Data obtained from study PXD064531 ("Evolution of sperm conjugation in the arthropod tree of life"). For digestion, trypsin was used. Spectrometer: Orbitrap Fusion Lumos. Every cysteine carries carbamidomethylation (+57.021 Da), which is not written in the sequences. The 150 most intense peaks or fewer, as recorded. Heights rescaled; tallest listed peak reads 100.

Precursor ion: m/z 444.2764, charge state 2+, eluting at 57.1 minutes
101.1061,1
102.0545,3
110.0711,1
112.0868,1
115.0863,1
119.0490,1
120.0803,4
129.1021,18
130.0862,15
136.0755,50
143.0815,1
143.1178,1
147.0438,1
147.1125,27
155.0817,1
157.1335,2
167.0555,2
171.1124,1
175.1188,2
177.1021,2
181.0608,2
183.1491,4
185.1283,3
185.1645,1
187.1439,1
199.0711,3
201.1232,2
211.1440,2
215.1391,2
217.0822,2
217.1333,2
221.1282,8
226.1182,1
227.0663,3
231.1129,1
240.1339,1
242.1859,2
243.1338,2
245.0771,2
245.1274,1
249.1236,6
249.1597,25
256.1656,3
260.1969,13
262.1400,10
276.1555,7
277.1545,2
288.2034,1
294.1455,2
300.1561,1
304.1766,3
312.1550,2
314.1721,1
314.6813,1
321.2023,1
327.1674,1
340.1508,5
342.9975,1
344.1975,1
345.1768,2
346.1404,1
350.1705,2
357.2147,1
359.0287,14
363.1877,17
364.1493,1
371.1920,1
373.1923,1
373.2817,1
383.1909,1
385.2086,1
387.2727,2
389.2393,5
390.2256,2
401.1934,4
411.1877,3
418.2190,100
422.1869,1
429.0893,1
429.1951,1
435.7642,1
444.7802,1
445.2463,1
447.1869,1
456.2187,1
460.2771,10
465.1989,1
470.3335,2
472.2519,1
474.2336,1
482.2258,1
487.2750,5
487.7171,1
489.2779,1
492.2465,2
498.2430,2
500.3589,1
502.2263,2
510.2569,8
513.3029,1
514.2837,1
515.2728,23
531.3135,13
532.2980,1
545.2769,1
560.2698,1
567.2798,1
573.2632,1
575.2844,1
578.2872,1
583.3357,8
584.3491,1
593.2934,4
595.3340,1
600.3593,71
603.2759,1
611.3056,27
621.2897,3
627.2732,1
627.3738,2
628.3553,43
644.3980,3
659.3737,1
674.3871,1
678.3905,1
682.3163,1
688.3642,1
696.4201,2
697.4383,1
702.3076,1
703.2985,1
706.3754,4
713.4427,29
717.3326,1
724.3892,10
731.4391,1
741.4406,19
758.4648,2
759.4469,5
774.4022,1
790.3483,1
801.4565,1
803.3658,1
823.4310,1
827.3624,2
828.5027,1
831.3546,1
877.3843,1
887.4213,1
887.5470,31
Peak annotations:
ion	m/z
y1	147.11
y2	260.20
y3	373.28
y4	470.33
y6	731.44
b2	304.18
b3	418.22
b4	515.27
b5	628.36
b5++	314.68
b6	741.44
y1-H2O	129.10
y1-NH3	130.09
y2-H2O	242.19
b3-NH3	401.19
b4-NH3	498.24
a3	390.23
a4	487.28
a5	600.36
a6	713.44
parent-NH3++	435.76
parent	887.55
int FNPI	472.25
Imm-K	101.11
Imm-R-NH3	112.09
Imm-F	120.08
Proposed sequence: RFNPILK - secure, 98%
Elemental formula: C42H70N12O9
Matched intensity: 54%
Backbone bonds with an ion: 6 of 6
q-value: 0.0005
Protein: Mitochondrial fission process protein 1 (g.19534, A0A1B6EPE1)
Position in protein: 58-64
Residues the ladder does not order: none
Further peaks fit a co-eluting peptide: EDLAALEK (2+, m/z 444.74): b2 245.08, y2 276.16, y3 389.24, b4 429.20, y4 460.28, y5 531.31, y6 644.40